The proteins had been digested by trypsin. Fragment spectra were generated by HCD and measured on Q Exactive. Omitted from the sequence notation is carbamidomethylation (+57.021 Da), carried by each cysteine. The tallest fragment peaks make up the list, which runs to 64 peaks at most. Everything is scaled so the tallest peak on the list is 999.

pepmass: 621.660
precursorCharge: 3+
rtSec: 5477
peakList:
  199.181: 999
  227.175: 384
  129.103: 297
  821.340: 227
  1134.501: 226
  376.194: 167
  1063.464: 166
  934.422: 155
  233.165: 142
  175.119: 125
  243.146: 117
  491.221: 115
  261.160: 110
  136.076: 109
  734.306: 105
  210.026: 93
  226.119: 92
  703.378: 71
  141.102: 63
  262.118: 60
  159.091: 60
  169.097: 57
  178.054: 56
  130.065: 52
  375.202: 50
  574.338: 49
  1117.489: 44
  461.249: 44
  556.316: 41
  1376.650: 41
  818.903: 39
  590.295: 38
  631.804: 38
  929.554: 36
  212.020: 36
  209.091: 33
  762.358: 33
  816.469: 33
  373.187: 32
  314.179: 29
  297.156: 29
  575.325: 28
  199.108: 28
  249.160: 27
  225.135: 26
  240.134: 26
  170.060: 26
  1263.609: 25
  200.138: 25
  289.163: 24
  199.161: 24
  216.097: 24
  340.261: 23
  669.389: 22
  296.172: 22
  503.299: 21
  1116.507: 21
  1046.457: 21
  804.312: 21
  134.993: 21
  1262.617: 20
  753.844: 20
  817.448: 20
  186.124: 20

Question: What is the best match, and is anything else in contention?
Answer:
* LIIFNKAELSNEDSNR (prob. 99%)

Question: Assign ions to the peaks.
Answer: y1 175.119; a2 199.181; internal KA 200.138; b2 227.175; internal IF-28 233.165; internal NK 243.146; internal IF 261.160; internal FN 262.118; y2 289.163; b3 340.261; internal IFN 375.202; y3 376.194; internal FNKA 461.249; y4 491.221; internal IFNK 503.299; y11^2+ 631.804; y6 734.306; y13-17^2+ 753.844; y13^2+ 762.358; y7-17 804.312; y14^2+ 818.903; y7 821.340; b8 929.554; y8 934.422; y9 1063.464; y10-18 1116.507; y10-17 1117.489; y10 1134.501; y12 1376.650

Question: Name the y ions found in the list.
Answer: y1, y2, y3, y4, y6, y7, y8, y9, y10, y11, y12, y13 and y14.

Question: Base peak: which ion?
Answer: It is a2 at m/z 199.181: the first 2 residues (LI), charge 1+, minus CO.

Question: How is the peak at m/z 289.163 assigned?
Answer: m/z 289.163 corresponds to y2, i.e. the last 2 residues (NR), charge 1+.